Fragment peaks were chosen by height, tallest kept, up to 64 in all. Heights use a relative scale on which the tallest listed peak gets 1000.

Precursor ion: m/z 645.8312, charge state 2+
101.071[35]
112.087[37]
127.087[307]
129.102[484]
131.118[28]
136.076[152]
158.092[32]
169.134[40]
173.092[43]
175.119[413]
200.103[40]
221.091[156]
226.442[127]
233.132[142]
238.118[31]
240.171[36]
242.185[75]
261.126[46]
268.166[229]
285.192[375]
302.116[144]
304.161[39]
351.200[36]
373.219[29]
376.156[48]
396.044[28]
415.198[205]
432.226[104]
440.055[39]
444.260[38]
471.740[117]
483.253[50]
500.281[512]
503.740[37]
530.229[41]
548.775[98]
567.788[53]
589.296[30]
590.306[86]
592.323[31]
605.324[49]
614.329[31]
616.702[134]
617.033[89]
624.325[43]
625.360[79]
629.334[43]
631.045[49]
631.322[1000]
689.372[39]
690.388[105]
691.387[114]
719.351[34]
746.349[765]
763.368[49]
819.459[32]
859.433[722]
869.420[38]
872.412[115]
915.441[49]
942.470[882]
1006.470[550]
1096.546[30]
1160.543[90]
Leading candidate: IK(+43.01)M(+15.99)IDMPVER
Assignment confidence: 90%
Modified residues: carbamylation on K2 and oxidation on M3
Calculated mass: 1289.6472 Da
Intensity explained: 66%
Bonds covered: 7 of 9
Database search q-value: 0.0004
Precursor neutral mass: 1289.648 Da
Stretches of unproven order: I1-K2, P7-V8
Peak annotations: 112.087 Imm-R-NH3, 158.092 y1-NH3, 175.119 y1, 233.132 internal-M(+15.99)I-CO, 261.126 internal-M(+15.99)I, 268.166 b2-NH3, 285.192 b2, 304.161 y2, 376.156 internal-M(+15.99)ID, 415.198 b3-NH3, 432.226 b3, 471.740 y8-CH4SO++, 483.253 y4-NH3, 500.281 y4, 503.740 y8++, 631.322 y5, 746.349 y6, 859.433 y7, 942.470 y8-CH4SO, 1006.470 y8, 1160.543 y9-NH3

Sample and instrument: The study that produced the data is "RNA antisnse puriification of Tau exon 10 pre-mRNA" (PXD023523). Sample species: Homo sapiens. UV crosslinking (600 mJ/cm2), lysis, biotinylated 90-mer DNA probe capture of target RNA on streptavidin beads, tryptic digestion; nanoLC C18 120 min gradient on Q Exactive HF, top-20 DDA; Proteome Discoverer 2.2. Sample details: strain: SH-SY5Y; material: cells; genotype: stably expressing Tau minigene; treatment: Tau minigene pre-mRNA probe pull-down; extract: RNA antisense purification after UV crosslinking. Digestion was done with trypsin. Measured on Q Exactive HF (HCD).